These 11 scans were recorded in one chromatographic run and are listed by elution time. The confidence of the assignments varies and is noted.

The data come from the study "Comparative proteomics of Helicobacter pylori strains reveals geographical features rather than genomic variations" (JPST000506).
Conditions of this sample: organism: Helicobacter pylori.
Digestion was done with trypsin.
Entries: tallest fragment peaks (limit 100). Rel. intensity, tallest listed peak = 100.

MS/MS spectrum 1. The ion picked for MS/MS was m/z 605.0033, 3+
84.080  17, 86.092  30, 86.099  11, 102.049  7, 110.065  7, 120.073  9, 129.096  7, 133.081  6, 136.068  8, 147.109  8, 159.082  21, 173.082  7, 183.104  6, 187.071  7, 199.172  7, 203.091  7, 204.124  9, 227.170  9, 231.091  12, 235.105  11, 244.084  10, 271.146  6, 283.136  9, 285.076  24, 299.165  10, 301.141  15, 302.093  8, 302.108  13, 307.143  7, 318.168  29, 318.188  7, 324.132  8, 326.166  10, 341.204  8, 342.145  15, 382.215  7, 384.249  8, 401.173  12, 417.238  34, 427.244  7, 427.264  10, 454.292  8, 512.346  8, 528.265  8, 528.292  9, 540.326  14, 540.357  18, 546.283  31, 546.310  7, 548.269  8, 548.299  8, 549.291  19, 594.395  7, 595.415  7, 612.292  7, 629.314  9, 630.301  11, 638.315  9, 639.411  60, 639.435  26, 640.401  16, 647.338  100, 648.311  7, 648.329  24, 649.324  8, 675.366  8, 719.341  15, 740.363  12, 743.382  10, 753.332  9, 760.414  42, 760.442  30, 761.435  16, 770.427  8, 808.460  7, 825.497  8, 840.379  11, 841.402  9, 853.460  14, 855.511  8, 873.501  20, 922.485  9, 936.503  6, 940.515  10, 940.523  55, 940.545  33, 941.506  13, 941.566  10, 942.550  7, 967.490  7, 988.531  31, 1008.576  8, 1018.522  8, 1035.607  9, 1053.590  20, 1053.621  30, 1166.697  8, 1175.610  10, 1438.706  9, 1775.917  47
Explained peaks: 417.238 [y4], 546.283 [y5 +E], 647.338 [y6 +T], 760.414 [y7 +I], 873.501 [y8 +L], 988.531 [y9 +D], 427.264 [b4], 540.357 [b5 +L], 639.411 [b6 +V], 825.497 [b7 +W], 940.523 [b8 +D], 1053.621 [b9 +L], 1166.697 [b10 +I], 629.314 [y6-H2O], 630.301 [y6-NH3], 743.382 [y7-NH3], 770.427 [y14-NH3++], 808.460 [b7-NH3], 1035.607 [b9-H2O], 84.080 [immonium K-NH3]
Rank 1: K[Carbamidomethyl]AGILVWDLITEVNGK
Certainty: 50%
Other possibilities: [Carbamidomethyl]-KAGILVWDLITEVNGK (prob. 10%)

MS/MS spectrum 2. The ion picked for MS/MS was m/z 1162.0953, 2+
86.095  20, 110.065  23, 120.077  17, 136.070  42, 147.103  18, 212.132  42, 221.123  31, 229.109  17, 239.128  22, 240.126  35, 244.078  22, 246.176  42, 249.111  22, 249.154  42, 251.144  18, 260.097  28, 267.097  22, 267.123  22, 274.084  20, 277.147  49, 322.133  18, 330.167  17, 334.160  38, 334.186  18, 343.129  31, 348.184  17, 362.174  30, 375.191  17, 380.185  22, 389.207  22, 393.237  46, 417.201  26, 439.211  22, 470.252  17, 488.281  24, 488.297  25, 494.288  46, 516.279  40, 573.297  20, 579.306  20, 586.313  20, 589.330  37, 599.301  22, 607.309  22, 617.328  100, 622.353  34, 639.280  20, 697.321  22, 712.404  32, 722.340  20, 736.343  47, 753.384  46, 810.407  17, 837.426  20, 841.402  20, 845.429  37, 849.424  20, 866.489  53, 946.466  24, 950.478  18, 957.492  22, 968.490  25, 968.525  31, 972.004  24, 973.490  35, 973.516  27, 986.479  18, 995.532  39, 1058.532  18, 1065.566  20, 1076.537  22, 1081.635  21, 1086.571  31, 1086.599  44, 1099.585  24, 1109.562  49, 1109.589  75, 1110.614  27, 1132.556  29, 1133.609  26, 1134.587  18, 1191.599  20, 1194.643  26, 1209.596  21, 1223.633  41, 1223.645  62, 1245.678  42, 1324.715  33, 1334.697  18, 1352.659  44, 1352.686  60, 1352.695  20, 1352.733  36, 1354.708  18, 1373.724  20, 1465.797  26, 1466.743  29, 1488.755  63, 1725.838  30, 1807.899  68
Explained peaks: 246.176 [y2 +VK], 494.288 [y4 +TF], 622.353 [y5 +Q], 753.384 [y6 +M], 866.489 [y7 +I], 995.532 [y8 +E], 1245.678 [y10 +IH], 1373.724 [y11 +Q], 1488.755 [y12 +D], 722.340 [b6], 950.478 [b8 +LD], 1191.599 [b10 +QI], 86.095 [immonium L/I]
Rank 1: LYGM[Carbamidomethyl]VTLDQIHEIMQTFVK
Certainty: 50%
Other possibilities: [Carbamidomethyl]-LYGMVTLDQIHEIMQTFVK (prob. 10%)

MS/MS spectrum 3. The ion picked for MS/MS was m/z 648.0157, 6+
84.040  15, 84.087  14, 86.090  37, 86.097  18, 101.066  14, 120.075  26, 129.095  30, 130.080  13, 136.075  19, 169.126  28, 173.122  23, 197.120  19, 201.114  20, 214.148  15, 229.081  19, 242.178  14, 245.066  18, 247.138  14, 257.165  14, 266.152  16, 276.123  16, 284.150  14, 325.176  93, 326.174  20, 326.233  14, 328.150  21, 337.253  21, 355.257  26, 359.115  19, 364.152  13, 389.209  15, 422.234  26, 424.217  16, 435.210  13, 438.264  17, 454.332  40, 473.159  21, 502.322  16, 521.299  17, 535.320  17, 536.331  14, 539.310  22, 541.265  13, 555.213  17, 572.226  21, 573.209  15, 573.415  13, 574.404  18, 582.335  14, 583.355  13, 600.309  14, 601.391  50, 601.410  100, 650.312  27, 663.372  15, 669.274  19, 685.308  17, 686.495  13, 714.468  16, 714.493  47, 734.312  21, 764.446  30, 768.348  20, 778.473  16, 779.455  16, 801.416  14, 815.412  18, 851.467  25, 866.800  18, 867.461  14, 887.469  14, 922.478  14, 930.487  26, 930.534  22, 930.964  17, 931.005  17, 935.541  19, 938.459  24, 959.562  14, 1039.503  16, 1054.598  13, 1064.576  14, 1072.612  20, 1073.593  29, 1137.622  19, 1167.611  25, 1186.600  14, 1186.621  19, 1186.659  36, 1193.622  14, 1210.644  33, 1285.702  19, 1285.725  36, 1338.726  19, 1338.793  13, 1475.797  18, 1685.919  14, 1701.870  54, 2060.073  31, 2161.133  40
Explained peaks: 422.234 [y3 +FQK], 535.320 [y4 +I], 663.372 [y5 +Q], 1210.644 [y10], 1338.726 [y11 +K], 1475.797 [y12 +H], 1701.870 [y14 +PE], 851.467 [y14++], 930.487 [y16++ +SA], 2060.073 [y18 +SI], 2161.133 [y19 +T], 1137.622 [y20++ +L], 801.416 [y21+++ +Q], 866.800 [y23+++ +PV], 454.332 [b4], 601.410 [b5 +F], 714.493 [b6 +L], 1072.612 [b9 +NEN[Deamidated]], 1186.659 [b10 +N], 1285.725 [b11 +V], 1193.622 [y10-NH3], 1054.598 [b9-H2O], 573.415 [a5], 686.495 [a6], 473.159 [int NEN[Deamidated]N], 86.097 [immonium L/I]
Rank 1: KLIVFLNEN[Deamidated]NVPVQLTSISAPEHKFEGLTQIFQK
Certainty: 65%
Other possibilities: KLIVFLN[Deamidated]ENNVPVQLTSISAPEHKFEGLTQIFQK (prob. 20%); KLIVFLNENN[Deamidated]VPVQLTSISAPEHKFEGLTQIFQK (prob. 15%)
Protein match: Bacterial non-heme ferritin (ftnA, P52093)

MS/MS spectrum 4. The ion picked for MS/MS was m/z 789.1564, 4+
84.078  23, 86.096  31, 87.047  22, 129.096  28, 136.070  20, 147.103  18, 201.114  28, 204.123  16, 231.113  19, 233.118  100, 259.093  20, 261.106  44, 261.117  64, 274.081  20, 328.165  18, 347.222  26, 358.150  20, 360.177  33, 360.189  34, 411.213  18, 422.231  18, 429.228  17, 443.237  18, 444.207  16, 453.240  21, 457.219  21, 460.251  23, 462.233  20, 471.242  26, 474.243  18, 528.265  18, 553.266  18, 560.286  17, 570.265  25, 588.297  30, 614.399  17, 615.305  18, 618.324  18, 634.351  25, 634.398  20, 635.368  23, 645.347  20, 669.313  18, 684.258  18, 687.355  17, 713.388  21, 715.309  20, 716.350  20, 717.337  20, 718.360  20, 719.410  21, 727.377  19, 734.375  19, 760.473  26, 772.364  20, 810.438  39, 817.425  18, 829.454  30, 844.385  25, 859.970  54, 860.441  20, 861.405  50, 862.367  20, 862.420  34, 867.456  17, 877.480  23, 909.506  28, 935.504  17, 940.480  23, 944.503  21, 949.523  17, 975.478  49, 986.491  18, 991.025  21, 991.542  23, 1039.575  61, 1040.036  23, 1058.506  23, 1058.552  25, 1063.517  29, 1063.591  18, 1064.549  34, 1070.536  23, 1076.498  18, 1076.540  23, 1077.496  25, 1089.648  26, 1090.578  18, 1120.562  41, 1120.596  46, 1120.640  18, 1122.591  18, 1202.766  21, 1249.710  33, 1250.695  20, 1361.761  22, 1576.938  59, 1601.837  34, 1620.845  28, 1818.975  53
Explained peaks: 1063.591 [y11], 1120.596 [y12 +G], 1361.761 [y14 +IK], 810.438 [y16++ +EE], 859.970 [y17++ +V], 909.506 [y18++ +V], 991.025 [y19++ +Y], 1039.575 [y20++ +P], 862.420 [b7], 975.478 [b8 +L], 1076.540 [b9 +T], 718.360 [b12++ +PYV], 1601.837 [y16-H2O], 844.385 [b7-H2O], 1058.506 [b9-H2O], 86.096 [immonium L/I]
Rank 1: N[Deamidated]NDKIEFLTPYVVEEIKGDASGVSSLSIK
Certainty: 30%
Other possibilities: NN[Deamidated]DKIEFLTPYVVEEIKGDASGVSSLSIK (prob. 25%)

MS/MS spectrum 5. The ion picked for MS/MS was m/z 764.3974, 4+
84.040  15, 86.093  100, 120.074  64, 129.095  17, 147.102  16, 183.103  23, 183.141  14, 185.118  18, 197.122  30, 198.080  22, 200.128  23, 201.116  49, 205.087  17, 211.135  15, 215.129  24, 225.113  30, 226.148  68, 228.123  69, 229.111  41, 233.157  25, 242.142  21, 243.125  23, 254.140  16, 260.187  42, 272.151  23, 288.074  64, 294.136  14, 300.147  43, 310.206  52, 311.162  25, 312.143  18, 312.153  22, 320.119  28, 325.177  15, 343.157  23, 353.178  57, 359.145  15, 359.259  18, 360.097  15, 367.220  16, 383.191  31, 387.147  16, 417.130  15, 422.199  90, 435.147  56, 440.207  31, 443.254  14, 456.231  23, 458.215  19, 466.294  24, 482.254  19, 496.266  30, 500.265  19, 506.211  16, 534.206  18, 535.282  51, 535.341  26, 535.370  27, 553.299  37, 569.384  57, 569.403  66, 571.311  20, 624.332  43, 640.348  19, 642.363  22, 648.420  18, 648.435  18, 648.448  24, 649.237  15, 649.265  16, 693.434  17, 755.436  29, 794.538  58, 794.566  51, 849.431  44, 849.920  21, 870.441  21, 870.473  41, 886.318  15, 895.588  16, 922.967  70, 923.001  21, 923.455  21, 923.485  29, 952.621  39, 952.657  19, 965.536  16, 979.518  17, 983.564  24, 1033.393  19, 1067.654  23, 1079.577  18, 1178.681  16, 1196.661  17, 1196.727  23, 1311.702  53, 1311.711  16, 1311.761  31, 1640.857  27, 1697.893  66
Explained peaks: 359.259 [y3 +VIK], 569.403 [y5 +PI], 794.538 [y7 +PK], 458.215 [b4], 571.311 [b5 +L], 755.436 [b7 +AL], 870.441 [b8 +D], 353.178 [b3-H2O], 440.207 [b4-H2O], 553.299 [b5-H2O], 624.332 [b6-H2O], 965.536 [b9-H2O], 1079.577 [b10-H2O]
Rank 1: ELQSLALDINIFGDDVDEDGVPKPIVIK via the M+2 peak
Certainty: 35%
Other possibilities: ELQSLALDIN[Deamidated]IFGDDVDEDGVPKPIVIK via the M+1 peak (prob. 25%)

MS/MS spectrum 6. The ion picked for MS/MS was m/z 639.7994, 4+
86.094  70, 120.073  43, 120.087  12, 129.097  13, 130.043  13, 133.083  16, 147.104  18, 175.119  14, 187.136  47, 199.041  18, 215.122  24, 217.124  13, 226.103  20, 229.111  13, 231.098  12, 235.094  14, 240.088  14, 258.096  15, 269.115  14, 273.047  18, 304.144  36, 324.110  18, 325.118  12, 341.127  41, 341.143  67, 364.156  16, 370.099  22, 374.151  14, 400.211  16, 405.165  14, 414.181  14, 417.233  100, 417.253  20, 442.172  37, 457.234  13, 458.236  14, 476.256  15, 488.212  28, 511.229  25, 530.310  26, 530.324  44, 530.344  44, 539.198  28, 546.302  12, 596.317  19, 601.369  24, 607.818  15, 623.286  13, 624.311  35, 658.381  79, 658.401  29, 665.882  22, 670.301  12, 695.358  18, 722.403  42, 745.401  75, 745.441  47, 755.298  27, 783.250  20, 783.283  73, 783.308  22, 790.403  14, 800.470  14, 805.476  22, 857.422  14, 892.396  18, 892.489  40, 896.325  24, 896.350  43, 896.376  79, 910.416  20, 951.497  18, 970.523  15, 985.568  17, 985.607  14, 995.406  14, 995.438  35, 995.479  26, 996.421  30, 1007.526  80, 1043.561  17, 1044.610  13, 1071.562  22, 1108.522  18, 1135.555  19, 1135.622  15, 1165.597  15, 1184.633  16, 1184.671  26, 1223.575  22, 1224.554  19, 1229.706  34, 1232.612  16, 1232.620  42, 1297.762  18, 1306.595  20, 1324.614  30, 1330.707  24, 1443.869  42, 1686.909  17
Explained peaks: 175.119 [y1 +R], 417.253 [y3 +IE], 530.324 [y4 +I], 601.369 [y5 +A], 658.381 [y6 +G], 892.489 [y8 +FS], 1007.526 [y9 +D], 1135.555 [y10 +Q], 1232.620 [y11 +P], 783.283 [b6], 896.350 [b7 +L], 995.438 [b8 +V], 1108.522 [b9 +I], 607.818 [y11-H2O++], 1306.595 [b11-H2O], 414.181 [int FEH], 488.212 [int PQDF], 511.229 [int PFEH], 624.311 [int PFEHL], 86.094 [immonium L/I]
Rank 1: C[Pyro-carbamidomethyl]EPFEHLVIDTPQDFSGAIIER
Certainty: 70%
Other possibilities: nothing close

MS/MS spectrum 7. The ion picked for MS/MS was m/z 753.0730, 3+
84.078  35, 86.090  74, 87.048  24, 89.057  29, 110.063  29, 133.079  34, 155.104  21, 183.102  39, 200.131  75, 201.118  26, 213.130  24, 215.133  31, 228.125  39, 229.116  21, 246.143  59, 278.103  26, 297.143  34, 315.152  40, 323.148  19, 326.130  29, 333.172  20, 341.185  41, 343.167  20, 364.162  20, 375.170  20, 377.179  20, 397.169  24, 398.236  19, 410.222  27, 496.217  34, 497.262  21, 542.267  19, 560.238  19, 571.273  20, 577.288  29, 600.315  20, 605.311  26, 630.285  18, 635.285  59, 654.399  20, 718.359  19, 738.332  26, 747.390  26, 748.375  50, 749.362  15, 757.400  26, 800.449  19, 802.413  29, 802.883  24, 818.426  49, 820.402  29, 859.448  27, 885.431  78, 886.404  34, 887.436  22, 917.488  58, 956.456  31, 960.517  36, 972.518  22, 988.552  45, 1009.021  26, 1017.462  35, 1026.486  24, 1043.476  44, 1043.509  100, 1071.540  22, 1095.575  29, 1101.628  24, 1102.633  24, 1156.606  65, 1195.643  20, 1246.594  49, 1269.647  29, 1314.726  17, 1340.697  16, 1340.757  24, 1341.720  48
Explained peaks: 635.285 [y5], 748.375 [y6 +I], 885.431 [y7 +H], 956.456 [y8 +A], 1043.509 [y9 +S], 1269.647 [y11 +LI], 1340.697 [y12 +A], 747.390 [b6], 818.426 [b7 +A], 988.552 [b9 +VA], 1101.628 [b10 +L], 1026.486 [y9-NH3], 377.179 [int NYV], 1102.633 [b10 isotope]
Rank 1: KLNYVEAVALISAHIMEEAR
Certainty: 99%
Other possibilities: nothing close
Elemental formula: C100H165N27O30S; Calculated monoisotopic mass: 2256.1936 Da; Precursor mass error: +1.6 ppm; Protein match: Urease subunit alpha (ureA, P14916)

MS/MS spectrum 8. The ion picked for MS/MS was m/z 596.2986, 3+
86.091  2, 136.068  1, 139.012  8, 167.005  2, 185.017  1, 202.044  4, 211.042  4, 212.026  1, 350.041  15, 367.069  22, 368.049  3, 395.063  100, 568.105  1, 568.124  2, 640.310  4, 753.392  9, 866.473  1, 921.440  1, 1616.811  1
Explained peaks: 640.310 [y5], 753.392 [y6 +L], 866.473 [y7 +I], 1616.811 [y14], 921.440 [b9]
Rank 1: GILN[Deamidated]GTSNYILSQMFK
Certainty: 75%
Other possibilities: GILNGTSN[Deamidated]YILSQMFK (prob. 15%)
Protein match: Homoserine dehydrogenase (hom, P56429)

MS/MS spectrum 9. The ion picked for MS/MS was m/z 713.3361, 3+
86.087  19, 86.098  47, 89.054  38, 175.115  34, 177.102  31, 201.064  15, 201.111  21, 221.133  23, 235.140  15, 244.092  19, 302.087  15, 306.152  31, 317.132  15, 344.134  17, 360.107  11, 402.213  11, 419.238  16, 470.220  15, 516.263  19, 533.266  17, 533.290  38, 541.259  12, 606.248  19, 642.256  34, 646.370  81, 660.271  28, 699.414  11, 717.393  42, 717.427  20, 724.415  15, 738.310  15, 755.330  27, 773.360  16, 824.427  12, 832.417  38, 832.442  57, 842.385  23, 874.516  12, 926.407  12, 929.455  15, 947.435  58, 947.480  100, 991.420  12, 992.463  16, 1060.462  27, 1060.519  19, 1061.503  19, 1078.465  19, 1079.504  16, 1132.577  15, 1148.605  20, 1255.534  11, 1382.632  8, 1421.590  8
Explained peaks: 175.115 [y1 +R], 306.152 [y2 +M], 419.238 [y3 +L], 533.290 [y4 +N], 646.370 [y5 +I], 717.393 [y6 +A], 832.442 [y7 +D], 947.480 [y8 +D], 1060.519 [y9 +I], 660.271 [b6], 773.360 [b7 +L], 991.420 [b9 +SM], 1078.465 [b10 +S], 1421.590 [b13 +IDD], 402.213 [y3-NH3], 516.263 [y4-NH3], 929.455 [y8-H2O], 642.256 [b6-H2O], 842.385 [b8-H2O], 1060.462 [b10-H2O], 86.098 [immonium L/I]
Rank 1: IN[Deamidated]NESTLSMSIDDAINLMR
Certainty: 65%
Other possibilities: INN[Deamidated]ESTLSMSIDDAINLMR (prob. 30%)

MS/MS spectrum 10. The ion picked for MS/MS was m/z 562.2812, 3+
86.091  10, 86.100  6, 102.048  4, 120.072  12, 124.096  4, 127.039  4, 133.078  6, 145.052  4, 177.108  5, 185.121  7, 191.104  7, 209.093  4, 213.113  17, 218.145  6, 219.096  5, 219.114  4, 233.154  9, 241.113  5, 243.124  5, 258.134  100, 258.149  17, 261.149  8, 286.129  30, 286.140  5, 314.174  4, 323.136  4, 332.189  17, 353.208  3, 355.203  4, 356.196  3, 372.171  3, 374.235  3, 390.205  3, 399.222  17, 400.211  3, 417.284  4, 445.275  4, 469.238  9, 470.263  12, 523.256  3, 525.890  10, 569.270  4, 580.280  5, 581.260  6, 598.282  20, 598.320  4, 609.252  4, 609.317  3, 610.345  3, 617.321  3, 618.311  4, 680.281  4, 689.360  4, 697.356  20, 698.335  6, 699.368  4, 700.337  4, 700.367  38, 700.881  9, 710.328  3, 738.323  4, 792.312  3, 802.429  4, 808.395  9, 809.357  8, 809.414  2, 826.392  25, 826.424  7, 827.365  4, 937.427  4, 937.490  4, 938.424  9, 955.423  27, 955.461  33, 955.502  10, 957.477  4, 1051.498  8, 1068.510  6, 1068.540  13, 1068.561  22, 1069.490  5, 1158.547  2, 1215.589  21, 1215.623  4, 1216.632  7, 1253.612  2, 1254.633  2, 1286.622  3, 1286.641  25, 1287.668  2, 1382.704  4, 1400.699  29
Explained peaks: 355.203 [y3 +HAK], 598.282 [y5 +EN], 697.356 [y6 +V], 826.392 [y7 +E], 955.461 [y8 +E], 1068.540 [y9 +L], 1215.589 [y10 +F], 1286.641 [y11 +A], 700.367 [y12++ +L], 286.140 [b2 +[Carbamidomethyl]-DI], 399.222 [b3 +L], 470.263 [b4 +A], 617.321 [b5 +F], 1216.632 [b10], 580.280 [y5-H2O], 581.260 [y5-NH3], 808.395 [y7-H2O], 937.427 [y8-H2O], 938.424 [y8-NH3], 1051.498 [y9-NH3], 1382.704 [y12-NH3], 258.149 [a2]
Rank 1: [Carbamidomethyl]-DILAFLEEVENHAK
Certainty: 70%
Other possibilities: nothing close

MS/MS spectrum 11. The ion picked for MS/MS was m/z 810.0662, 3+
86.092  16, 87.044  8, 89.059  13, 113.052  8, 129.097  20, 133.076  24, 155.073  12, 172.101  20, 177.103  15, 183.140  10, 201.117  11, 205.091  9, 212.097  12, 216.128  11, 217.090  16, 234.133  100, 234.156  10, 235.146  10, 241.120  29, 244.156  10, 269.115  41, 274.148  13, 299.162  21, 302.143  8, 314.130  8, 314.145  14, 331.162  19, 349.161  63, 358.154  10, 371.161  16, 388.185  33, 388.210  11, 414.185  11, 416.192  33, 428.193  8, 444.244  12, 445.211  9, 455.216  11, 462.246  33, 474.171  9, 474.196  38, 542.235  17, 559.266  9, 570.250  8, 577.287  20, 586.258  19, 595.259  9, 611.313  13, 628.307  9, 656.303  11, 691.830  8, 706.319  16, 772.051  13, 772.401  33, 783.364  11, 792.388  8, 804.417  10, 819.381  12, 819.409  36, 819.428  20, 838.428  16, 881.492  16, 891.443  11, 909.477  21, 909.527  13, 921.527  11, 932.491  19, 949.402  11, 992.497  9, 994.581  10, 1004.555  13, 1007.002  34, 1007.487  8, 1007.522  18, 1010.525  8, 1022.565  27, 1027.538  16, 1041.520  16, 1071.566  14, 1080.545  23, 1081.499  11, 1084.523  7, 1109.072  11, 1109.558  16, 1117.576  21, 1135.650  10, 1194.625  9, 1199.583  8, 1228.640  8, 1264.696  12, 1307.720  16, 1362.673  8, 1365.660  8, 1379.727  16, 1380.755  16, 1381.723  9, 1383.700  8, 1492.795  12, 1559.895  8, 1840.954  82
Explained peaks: 577.287 [y5], 706.319 [y6 +E], 819.409 [y7 +L], 932.491 [y8 +I], 1117.576 [y10 +NA], 1840.954 [y16], 1007.002 [y18++ +GD], 1080.545 [y19++ +F], 1109.072 [y20++ +G], 772.051 [y21+++ +P], 416.192 [b5], 331.162 [y3-H2O], 444.244 [y4-H2O], 559.266 [y5-H2O], 455.216 [int DPIE], 474.196 [int PGFGD], 611.313 [int PIERD]
Rank 1: GGPGFGDPIERDLNAILEDLN[Deamidated]SK
Certainty: 80%
Other possibilities: nothing close